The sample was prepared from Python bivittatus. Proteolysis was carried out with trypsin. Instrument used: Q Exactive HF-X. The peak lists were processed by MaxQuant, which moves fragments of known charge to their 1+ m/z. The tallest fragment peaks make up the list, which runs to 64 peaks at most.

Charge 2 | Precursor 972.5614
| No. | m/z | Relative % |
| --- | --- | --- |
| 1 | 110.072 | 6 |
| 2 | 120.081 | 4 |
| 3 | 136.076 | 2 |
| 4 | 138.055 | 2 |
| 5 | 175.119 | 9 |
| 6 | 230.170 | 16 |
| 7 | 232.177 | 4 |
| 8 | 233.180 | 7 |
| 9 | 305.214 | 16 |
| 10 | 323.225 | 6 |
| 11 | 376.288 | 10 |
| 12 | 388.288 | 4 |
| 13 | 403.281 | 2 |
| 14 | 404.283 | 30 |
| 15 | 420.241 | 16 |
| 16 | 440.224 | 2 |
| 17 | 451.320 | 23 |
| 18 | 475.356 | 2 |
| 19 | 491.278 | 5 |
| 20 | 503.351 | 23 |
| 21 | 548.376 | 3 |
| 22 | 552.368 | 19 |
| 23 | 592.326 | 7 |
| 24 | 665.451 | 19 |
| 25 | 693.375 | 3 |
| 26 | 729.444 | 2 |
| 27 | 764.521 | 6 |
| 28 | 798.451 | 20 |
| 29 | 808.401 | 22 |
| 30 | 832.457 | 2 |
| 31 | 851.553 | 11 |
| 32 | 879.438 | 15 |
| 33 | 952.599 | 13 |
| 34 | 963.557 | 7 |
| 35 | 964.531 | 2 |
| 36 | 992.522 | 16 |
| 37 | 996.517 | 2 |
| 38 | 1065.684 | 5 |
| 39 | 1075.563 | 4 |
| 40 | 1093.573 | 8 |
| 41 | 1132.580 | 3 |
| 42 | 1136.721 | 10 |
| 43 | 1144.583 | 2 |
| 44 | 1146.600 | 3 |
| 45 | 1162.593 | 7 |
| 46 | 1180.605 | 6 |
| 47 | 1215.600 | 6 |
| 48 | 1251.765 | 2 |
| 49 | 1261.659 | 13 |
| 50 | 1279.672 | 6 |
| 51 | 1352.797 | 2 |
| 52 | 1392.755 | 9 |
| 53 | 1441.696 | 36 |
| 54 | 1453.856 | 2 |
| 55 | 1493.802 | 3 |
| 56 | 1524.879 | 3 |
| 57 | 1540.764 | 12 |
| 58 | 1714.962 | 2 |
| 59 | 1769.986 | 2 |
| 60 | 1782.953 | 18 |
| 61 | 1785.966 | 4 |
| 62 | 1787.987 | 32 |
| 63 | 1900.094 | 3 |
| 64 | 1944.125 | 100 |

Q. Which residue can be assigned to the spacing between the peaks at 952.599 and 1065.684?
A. The step is 113.085; leucine or isoleucine (L/I) has residue mass 113.084 and matches it.

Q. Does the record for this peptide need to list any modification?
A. Yes, the peptide has a TMTpro tag on the N-terminus, deamidation on N1 and a TMTpro tag on K13.

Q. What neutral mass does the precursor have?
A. Computed: 1943.108 Da. Method: (m/z − 1.00728) × 2.

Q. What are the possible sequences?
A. [+304.2071]-N[+0.9840]ATTDALTSVLTK[+304.2071]
ID confidence: very strong, 99%

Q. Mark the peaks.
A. whole tag = 305.21 | b1 = 420.24 | y1 = 451.32 | b2 = 491.28 | y2 = 552.37 | b3 = 592.33 | y3 = 665.45 | b4 = 693.38 | y4 = 764.52 | b5 = 808.40 | y5 = 851.55 | b6 = 879.44 | y6 = 952.60 | precursor-H2O^2+ = 963.56 | a7 = 964.53 | b7 = 992.52 | y7 = 1065.68 | b8-H2O = 1075.56 | b8 = 1093.57 | y8 = 1136.72 | b9-H2O = 1162.59 | b9 = 1180.61 | b10-H2O = 1261.66 | b10 = 1279.67 | y10 = 1352.80 | b11 = 1392.76 | y11 = 1453.86 | b12 = 1493.80 | y12 = 1524.88 | precursor = 1944.13

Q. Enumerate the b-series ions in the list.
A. b1, b2, b3, b4, b5, b6, b7, b8, b9, b10, b11 and b12.